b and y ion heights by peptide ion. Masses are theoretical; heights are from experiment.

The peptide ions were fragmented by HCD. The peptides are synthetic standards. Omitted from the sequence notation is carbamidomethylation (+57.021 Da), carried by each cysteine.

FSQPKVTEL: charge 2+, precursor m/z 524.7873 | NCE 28
132.102	32	y1
235.108	16	b2
261.145	5	y2
343.708	1	y6 2+
362.192	3	y3
363.166	6	b3
394.719	1	b7 2+
407.737	2	y7 2+
451.253	1	y8 2+
459.240	3	b8 2+
460.219	1	b4
461.261	2	y4
588.314	2	b5
589.356	4	y5
686.408	100	y6
788.430	13	b7
814.467	10	y7
901.499	16	y8
917.473	23	b8

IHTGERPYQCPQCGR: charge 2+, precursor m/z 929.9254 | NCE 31
175.119	26	y1
232.140	19	y2
251.150	98	b2
352.198	20	b3
392.171	10	y3
538.262	10	b5
617.282	31	y5
661.298	52	y10 2+
694.363	48	b6
777.313	16	y6
804.854	21	y13 2+
814.359	12	b13 2+
842.870	11	b14 2+
905.372	14	y7
954.479	12	b8
1082.538	17	b9
1165.488	100	y9
1242.568	18	b10
1684.732	16	b14

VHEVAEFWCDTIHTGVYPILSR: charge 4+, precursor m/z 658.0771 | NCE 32
175.119	9	y1
233.126	2	b4 2+
237.135	30	b2
262.151	7	y2
293.190	45	y5 2+
333.166	1	b6 2+
366.177	38	b3
374.721	10	y6 2+
375.235	36	y3
465.246	18	b4
488.319	23	y4
499.740	3	b8 2+
536.283	22	b5
571.819	18	y10 2+
585.372	100	y5
606.638	2	y15 3+
628.362	2	y11 2+
665.325	54	b6
678.885	5	y12 2+
736.399	24	y13 2+
748.435	22	y6
798.391	2	y20 3+
812.394	55	b7
812.864	3	b13 2+
816.414	59	y14 2+
847.504	4	y7
863.388	2	b14 2+
891.899	17	b15 2+
904.525	24	y8
909.454	19	y15 2+
941.433	14	b16 2+
982.988	3	y16 2+
998.473	7	b8
1005.573	28	y9
1022.965	3	b17 2+
1071.491	2	b18 2+
1142.632	16	y10
1255.716	3	y11
1273.531	2	b10
1471.790	1	y13

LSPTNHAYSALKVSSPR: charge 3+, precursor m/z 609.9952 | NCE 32
175.119	6	y1
201.123	23	b2
272.172	4	y2
337.203	18	y6 2+
359.204	7	y3
393.745	4	y7 2+
429.264	1	y8 2+
446.236	49	y4
472.780	1	y9 2+
545.304	80	y5
554.311	7	y10 2+
589.830	17	y11 2+
658.359	25	y12 2+
673.399	32	y6
715.381	25	y13 2+
721.363	2	b7
765.905	26	y14 2+
786.483	8	y7
814.431	100	y15 2+
857.520	4	y8
857.947	18	y16 2+
944.552	12	y9
1042.495	11	b10
1107.616	19	y10
1155.579	5	b11
1178.653	10	y11

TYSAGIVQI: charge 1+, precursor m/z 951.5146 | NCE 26
260.160	27	y2
265.118	7	b2
359.229	34	y3
480.209	31	b5
593.293	100	b6
600.372	10	y6
687.404	17	y7
692.361	53	b7
820.420	26	b8

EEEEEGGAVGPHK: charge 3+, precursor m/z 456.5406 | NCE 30
147.113	17	y1
219.627	6	y4 2+
259.092	38	b2
269.161	16	y5 2+
284.172	14	y2
304.679	9	y6 2+
333.190	11	y7 2+
361.701	60	y8 2+
381.224	18	y3
388.135	5	b3
426.222	23	y9 2+
438.246	100	y4
490.743	15	y10 2+
517.178	3	b4
608.352	13	y6
619.786	2	y12 2+
665.373	16	y7
722.394	31	y8
760.263	3	b7
831.300	2	b8
851.437	15	y9

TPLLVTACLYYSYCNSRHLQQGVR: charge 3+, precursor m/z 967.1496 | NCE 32
175.119	17	y1
199.108	20	b2
312.192	57	b3
425.276	37	b4
524.344	12	b5
759.373	4	y12 2+
837.469	7	y7
884.421	10	y14 2+
965.952	16	y15 2+
1022.495	18	y16 2+
1102.510	36	y17 2+
1138.028	33	y18 2+
1188.552	100	y19 2+
1238.086	70	y20 2+
1294.628	35	y21 2+
1351.171	16	y22 2+

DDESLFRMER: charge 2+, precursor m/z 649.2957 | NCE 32
175.119	44	y1
231.061	15	b2
304.162	2	y2
360.104	8	b3
369.689	2	y5 2+
426.231	2	y6 2+
435.202	7	y3
447.136	5	b4
469.747	30	y7 2+
534.269	100	y8 2+
560.220	2	b5
591.303	2	y4
591.782	69	y9 2+
851.456	2	y6
863.389	2	b7
994.430	2	b8
1123.472	16	b9

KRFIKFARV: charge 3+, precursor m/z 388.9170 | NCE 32
118.086	2	y1
216.640	2	b3 2+
246.650	2	y4 2+
273.182	1	b4 2+
274.187	3	y2
285.203	8	b2
310.698	2	y5 2+
337.229	6	b5 2+
345.224	36	y3
367.240	1	y6 2+
410.763	2	b6 2+
432.272	13	b3
440.774	1	y7 2+
446.282	1	b7 2+
492.293	100	y4
518.824	5	y8 2+
545.356	23	b4
620.388	23	y5
673.451	6	b5
733.472	1	y6

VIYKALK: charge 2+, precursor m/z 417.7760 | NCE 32
147.113	27	y1
213.160	29	b2
230.168	1	y4 2+
260.197	19	y2
311.700	8	y5 2+
331.234	60	y3
368.242	17	y6 2+
376.223	1	b3
459.329	23	y4
575.355	4	b5
622.392	100	y5
688.439	1	b6
735.476	29	y6